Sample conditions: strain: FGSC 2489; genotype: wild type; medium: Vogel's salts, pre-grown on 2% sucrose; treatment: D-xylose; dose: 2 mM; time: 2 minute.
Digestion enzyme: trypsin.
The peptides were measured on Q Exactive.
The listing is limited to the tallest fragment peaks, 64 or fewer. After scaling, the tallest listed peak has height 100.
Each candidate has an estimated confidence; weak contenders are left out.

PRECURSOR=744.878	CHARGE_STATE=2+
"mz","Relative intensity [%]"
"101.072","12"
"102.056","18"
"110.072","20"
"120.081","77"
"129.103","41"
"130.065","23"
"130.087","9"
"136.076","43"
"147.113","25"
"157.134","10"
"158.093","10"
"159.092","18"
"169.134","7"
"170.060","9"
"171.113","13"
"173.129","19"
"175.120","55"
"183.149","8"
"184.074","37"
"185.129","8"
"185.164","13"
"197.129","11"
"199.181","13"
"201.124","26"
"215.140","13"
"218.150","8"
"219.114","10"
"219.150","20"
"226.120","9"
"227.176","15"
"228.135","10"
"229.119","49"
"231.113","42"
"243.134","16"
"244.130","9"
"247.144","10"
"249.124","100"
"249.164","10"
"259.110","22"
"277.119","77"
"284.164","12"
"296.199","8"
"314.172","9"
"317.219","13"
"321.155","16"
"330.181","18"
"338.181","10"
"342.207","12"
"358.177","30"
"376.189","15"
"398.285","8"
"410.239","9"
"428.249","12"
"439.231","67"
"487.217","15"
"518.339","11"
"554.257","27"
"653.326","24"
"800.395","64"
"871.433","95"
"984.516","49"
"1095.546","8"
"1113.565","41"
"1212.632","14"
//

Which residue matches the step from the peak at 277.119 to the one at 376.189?
Gap of 99.070 observed, consistent with residue mass 99.068 for valine (V).

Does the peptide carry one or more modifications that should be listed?
None to report.

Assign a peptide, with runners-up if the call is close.
1. EFVELAFVDTYR	strong

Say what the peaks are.
a2 249.124
y7 871.433
b2 277.119
Imm-F 120.081
y3 439.231
y6 800.395
y1 175.120
int(VE) 229.119
y8 984.516
Imm-Y 136.076
y9 1113.565
b3-H2O 358.177
y4 554.257
int(VE-CO) 201.124
y5 653.326
b2-H2O 259.110
int(FV-CO) 219.150
a1 102.056
int(EL) 243.134
y2-NH3 321.155
b3 376.189
b4-H2O 487.217
y10 1212.632
int(EL-CO) 215.140
y1-NH3 158.093
int(AF) 219.114
y2 338.181
int(LA-CO) 157.134
int(FV) 247.144
int(ELA) 314.172
y9-H2O 1095.546
int(LA) 185.129